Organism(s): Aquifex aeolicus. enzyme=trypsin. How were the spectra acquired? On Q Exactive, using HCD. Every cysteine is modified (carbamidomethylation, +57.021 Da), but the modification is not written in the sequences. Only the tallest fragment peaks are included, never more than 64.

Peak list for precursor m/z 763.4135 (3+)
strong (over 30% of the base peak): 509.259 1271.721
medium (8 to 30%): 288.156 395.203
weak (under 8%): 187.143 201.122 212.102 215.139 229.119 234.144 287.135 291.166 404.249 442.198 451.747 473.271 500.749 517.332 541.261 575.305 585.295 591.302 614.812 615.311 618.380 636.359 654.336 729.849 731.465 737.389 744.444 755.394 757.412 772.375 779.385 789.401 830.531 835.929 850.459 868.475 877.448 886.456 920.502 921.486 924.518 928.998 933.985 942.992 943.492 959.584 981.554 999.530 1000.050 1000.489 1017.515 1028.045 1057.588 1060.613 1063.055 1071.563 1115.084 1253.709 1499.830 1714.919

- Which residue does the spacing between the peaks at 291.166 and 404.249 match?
  A residue mass of 113.084, that of leucine or isoleucine (L/I), matches the observed gap of 113.083.

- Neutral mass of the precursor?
  Using (m/z − 1.00728) × 3, the mass is 2287.219 Da.

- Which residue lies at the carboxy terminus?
  Lysine (K).

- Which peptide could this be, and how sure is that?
  RRFDVDLDPNTEVITLIGSK - very strong

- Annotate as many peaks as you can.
  187.143 = internal IT-CO, 201.122 = internal DL-CO, 212.102 = internal PN, 215.139 = internal IT, 229.119 = internal DL, 234.144 = y2, 288.156 = b4(2+), 291.166 = y3, 395.203 = b6(2+), 404.249 = y4, 451.747 = b7(2+), 500.749 = b8-NH3(2+), 509.259 = b8(2+), 517.332 = y5, 541.261 = internal PNTEV, 575.305 = b4, 614.812 = b10(2+), 615.311 = b10(2+) 13C, 618.380 = y6, 636.359 = y12(2+), 729.849 = b12(2+), 731.465 = y7, 757.412 = precursor-H2O(3+), 772.375 = b6-NH3, 779.385 = b13(2+), 789.401 = b6, 830.531 = y8, 835.929 = b14(2+), 877.448 = b15-H2O(2+), 886.456 = b15(2+), 933.985 = b16-H2O(2+), 942.992 = b16(2+), 943.492 = b16(2+) 13C, 959.584 = y9, 999.530 = b17(2+), 1000.489 = b8-NH3, 1017.515 = b8, 1028.045 = b18(2+), 1060.613 = y10, 1063.055 = b19-NH3(2+), 1071.563 = b19(2+), 1253.709 = y12-H2O, 1271.721 = y12, 1499.830 = y14

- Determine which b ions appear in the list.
  b4, b6, b7, b8, b10, b12, b13, b14, b15, b16, b17, b18 and b19.

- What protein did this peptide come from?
  LL-diaminopimelate aminotransferase (dapL, O66630), residues 84 to 103.